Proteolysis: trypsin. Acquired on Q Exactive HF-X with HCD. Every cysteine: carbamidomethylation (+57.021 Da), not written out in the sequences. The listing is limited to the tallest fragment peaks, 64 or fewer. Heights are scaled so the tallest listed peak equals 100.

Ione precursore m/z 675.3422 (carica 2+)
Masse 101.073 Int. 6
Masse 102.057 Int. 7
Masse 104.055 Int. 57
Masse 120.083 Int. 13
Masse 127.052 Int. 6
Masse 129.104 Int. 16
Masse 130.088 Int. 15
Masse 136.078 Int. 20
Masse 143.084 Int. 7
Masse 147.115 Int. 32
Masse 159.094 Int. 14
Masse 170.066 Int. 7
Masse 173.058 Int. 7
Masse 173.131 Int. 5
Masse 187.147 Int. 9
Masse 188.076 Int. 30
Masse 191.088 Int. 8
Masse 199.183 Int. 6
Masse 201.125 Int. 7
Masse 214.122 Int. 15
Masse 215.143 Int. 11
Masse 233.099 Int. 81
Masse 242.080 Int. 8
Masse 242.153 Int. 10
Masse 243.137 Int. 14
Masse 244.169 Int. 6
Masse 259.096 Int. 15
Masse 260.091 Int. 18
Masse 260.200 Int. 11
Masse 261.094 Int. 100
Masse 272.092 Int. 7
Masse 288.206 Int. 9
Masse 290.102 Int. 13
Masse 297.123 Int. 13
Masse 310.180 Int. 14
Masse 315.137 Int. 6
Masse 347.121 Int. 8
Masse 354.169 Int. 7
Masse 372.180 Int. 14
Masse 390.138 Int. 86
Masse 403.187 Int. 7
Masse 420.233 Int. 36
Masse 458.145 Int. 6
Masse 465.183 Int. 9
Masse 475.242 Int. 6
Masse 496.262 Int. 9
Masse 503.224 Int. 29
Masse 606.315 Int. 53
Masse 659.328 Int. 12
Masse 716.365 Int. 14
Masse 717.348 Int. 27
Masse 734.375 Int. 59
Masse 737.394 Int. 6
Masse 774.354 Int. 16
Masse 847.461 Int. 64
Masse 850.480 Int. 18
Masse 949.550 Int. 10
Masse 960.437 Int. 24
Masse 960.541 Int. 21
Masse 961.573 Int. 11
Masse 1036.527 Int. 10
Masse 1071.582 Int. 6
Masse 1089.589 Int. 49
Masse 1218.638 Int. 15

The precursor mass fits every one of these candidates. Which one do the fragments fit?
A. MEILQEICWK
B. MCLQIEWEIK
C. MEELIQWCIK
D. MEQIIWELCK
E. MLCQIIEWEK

Selected: C, MEELIQWCIK. Number of matched b and y ions: 5 for A, 3 for B, 12 for C, 5 for D and 2 for E.

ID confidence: very strong
Marked peaks:
101.073 imm(Q)
102.057 imm(E)
104.055 imm(M)
129.104 y1-H2O
130.088 y1-NH3
147.115 y1
159.094 imm(W)
215.143 int(EL-CO)
233.099 a2
242.153 int(IQ)
243.137 int(EL)
259.096 int(EE)
260.200 y2
261.094 b2
347.121 int(WC)
354.169 int(EEL-H2O)
372.180 int(EEL)
390.138 b3
420.233 y3
503.224 b4
606.315 y4
717.348 y5-NH3
734.375 y5
847.461 y6
960.541 y7
1071.582 y8-H2O
1089.589 y8
1218.638 y9
Probably co-isolated: GDSMWDYWYK (2+), giving b2 173.058, b3 260.091, y2 310.180, y3 496.262, y4 659.328, y5 774.354, y6 960.437